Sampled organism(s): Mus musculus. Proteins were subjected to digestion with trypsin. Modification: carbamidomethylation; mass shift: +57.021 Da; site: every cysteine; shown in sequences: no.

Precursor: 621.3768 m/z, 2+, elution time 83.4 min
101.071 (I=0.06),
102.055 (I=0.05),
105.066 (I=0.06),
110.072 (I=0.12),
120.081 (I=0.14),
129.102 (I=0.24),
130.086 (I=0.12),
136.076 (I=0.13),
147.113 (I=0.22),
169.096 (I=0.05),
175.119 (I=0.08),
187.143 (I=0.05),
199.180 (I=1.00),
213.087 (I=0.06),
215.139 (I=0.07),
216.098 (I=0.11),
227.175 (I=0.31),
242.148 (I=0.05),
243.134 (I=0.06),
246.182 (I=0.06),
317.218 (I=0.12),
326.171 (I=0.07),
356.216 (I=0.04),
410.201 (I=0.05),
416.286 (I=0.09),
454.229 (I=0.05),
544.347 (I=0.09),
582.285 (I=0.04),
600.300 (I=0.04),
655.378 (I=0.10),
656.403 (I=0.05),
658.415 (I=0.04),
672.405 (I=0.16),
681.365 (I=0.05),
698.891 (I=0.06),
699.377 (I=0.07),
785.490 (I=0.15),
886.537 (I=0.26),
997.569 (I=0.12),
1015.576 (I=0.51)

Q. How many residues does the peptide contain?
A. The peptide is 11 residues long.

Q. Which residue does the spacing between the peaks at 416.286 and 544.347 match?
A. The residue matching the gap of 128.061 is glutamine (Q), residue mass 128.059.

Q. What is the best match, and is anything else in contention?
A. LIETLQQVAVK
Probability correct: 99%
Could also be: n/a

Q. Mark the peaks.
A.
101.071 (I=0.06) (immonium Q),
102.055 (I=0.05) (immonium E),
105.066 (I=0.06) (none),
110.072 (I=0.12) (none),
120.081 (I=0.14) (none),
129.102 (I=0.24) (y1-18),
130.086 (I=0.12) (y1-17),
136.076 (I=0.13) (none),
147.113 (I=0.22) (y1),
169.096 (I=0.05) (none),
175.119 (I=0.08) (none),
187.143 (I=0.05) (int(TL-28)),
199.180 (I=1.00) (a2),
213.087 (I=0.06) (none),
215.139 (I=0.07) (int(TL)),
216.098 (I=0.11) (none),
227.175 (I=0.31) (b2),
242.148 (I=0.05) (int(LQ)),
243.134 (I=0.06) (int(IE)),
246.182 (I=0.06) (y2),
317.218 (I=0.12) (y3),
326.171 (I=0.07) (none),
356.216 (I=0.04) (b3),
410.201 (I=0.05) (none),
416.286 (I=0.09) (y4),
454.229 (I=0.05) (none),
544.347 (I=0.09) (y5),
582.285 (I=0.04) (none),
600.300 (I=0.04) (none),
655.378 (I=0.10) (y6-17),
656.403 (I=0.05) (none),
658.415 (I=0.04) (none),
672.405 (I=0.16) (y6),
681.365 (I=0.05) (none),
698.891 (I=0.06) (none),
699.377 (I=0.07) (none),
785.490 (I=0.15) (y7),
886.537 (I=0.26) (y8),
997.569 (I=0.12) (y9-18),
1015.576 (I=0.51) (y9)

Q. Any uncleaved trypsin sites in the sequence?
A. Missed cleavages: none.